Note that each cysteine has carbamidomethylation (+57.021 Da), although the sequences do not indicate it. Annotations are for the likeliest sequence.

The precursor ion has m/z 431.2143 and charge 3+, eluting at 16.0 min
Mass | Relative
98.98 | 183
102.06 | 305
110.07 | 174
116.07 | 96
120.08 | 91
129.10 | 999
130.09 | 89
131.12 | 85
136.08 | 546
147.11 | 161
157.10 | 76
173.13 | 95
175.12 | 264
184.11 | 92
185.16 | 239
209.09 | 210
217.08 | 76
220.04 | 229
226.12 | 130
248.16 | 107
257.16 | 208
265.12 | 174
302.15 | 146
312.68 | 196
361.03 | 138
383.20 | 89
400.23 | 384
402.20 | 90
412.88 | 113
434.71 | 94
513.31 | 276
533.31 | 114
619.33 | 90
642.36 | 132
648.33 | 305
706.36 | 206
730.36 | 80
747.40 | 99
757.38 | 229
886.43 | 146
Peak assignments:
ion	m/z
y1 +R	175.12
y3 +N(-17.03)K	400.23
y4 +I	513.31
y4^2	257.16
y5 +E	642.36
y6 +D	757.38
y7 +E	886.43
y3-NH3	383.20
y5-H2O^2	312.68
y7-H2O^2	434.71
b2-NH3	226.12
imm E	102.06
imm Y	136.08
Sequence: NKYEDEIN(-17.03)KR [0.70]
Observed mass: 1290.621 Da

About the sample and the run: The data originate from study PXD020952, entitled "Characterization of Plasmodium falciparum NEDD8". Source organism: Plasmodium falciparum D10. The sample: strain: D10; material: asexual erythrocytic stage parasites (saponin-isolated); treatment: anti-HA immunoprecipitation; medium: RPMI1640-albumax in human erythrocytes; time: asynchronous culture; extract: anti-HA immunoprecipitate, in-gel trypsin digest. Digestion of the proteins employed trypsin. Which instrument and fragmentation? Q Exactive HF and HCD.